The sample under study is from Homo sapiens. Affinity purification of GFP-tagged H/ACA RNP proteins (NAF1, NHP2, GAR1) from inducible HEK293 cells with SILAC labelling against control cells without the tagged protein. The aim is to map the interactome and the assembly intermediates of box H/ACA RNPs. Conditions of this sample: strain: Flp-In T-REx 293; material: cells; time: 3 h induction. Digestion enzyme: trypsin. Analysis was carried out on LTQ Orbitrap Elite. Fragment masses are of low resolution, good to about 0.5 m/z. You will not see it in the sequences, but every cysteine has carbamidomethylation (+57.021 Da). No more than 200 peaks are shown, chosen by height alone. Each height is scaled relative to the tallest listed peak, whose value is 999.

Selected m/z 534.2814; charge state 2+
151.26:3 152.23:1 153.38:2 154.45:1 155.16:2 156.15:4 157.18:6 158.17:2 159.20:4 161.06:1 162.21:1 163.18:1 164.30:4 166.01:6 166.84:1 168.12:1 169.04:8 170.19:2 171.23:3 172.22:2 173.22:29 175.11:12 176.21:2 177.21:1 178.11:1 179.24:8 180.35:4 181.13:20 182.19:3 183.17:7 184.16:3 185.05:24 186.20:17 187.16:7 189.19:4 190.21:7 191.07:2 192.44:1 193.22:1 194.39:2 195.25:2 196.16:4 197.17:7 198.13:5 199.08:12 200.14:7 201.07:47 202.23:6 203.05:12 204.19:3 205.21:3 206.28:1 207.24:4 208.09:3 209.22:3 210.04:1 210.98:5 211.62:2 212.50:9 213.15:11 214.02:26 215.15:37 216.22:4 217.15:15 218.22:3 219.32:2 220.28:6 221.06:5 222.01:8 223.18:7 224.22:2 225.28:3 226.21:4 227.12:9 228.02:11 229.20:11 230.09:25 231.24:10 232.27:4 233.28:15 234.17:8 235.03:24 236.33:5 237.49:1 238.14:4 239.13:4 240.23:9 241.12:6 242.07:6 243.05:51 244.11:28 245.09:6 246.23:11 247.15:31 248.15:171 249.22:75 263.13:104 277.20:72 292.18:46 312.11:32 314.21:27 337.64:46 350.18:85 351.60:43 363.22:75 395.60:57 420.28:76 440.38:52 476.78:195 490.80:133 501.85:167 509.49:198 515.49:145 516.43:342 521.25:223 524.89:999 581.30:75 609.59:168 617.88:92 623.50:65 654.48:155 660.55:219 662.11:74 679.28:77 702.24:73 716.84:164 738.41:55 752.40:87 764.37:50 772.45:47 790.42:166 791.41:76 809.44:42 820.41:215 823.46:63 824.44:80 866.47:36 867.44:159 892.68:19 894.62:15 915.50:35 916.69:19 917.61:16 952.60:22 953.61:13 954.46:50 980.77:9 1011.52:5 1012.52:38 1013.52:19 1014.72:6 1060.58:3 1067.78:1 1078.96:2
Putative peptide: LSEEFVDPK[Label:2H(4)]
Assignment confidence: 99%
Modifications: a SILAC label on K9
Explained intensity: 28%
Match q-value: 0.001
Protein match: Vang-like protein 2 (VANGL2, Q9ULK5)
Residues: 499-507
Protein's organism: Homo sapiens
What each peak is:
mz,ion
248.15,y2
363.22,y3
738.41,y6
867.44,y7
954.46,y8
201.07,b2
820.41,b7
312.11,b3-H2O
173.22,a2
524.89,p-H2O(2+)